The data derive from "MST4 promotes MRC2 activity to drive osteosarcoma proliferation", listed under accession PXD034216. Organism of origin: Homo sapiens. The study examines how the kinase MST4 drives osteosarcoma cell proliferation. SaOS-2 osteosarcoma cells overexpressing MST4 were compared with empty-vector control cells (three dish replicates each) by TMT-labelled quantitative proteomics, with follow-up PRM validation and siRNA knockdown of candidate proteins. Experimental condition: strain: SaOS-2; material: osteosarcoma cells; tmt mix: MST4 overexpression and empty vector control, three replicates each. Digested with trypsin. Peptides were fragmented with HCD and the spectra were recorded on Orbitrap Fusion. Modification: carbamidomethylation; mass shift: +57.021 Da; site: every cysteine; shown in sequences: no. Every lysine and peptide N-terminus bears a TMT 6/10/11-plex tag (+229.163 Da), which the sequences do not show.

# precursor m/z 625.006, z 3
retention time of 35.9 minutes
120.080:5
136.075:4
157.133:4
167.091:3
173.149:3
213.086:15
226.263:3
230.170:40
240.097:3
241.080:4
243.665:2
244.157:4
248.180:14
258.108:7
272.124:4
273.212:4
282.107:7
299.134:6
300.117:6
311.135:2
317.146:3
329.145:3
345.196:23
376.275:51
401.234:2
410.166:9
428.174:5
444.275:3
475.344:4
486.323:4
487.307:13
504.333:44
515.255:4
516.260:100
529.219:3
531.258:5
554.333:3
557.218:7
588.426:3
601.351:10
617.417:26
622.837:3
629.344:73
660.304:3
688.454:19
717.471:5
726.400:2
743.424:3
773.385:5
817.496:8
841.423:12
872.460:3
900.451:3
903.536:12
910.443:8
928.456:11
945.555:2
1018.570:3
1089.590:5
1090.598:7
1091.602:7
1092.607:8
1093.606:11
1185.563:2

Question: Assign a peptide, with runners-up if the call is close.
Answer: GGGDLPN(deam)SQEALQK
Est. probability: 0.99
Alternatives: none

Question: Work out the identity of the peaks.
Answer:
m/z 516.260: b4
m/z 629.344: b5
m/z 376.275: y1
m/z 504.333: y2
m/z 230.170: tag ion
m/z 617.417: y3
m/z 688.454: y4
m/z 213.086: internal PN(deam)
m/z 487.307: y2-NH3
m/z 841.423: b7
m/z 928.456: b8
m/z 601.351: a5
m/z 910.443: b8-H2O
m/z 817.496: y5
m/z 557.218: internal PN(deam)SQE
m/z 282.107: internal PN(deam)S-H2O
m/z 258.108: internal QE
m/z 300.117: internal PN(deam)S
m/z 428.174: internal PN(deam)SQ
m/z 486.323: y2-H2O
m/z 244.157: y2-NH3 2+
m/z 622.837: y9 2+
m/z 329.145: internal QEA
m/z 240.097: internal QE-H2O
m/z 1185.563: b10
m/z 945.555: y6
m/z 401.234: b3
m/z 726.400: b6
m/z 311.135: internal QEA-H2O

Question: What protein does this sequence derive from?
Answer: Putative hydrolase DDAH2 (DDAH2, O95865), residues 238 to 251.

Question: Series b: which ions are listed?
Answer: b3, b4, b5, b6, b7, b8 and b10.

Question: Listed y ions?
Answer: y1, y2, y3, y4, y5, y6 and y9.

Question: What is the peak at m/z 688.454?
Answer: The signal at m/z 688.454 is annotated y4: the last 4 residues (ALQK), charge 1+.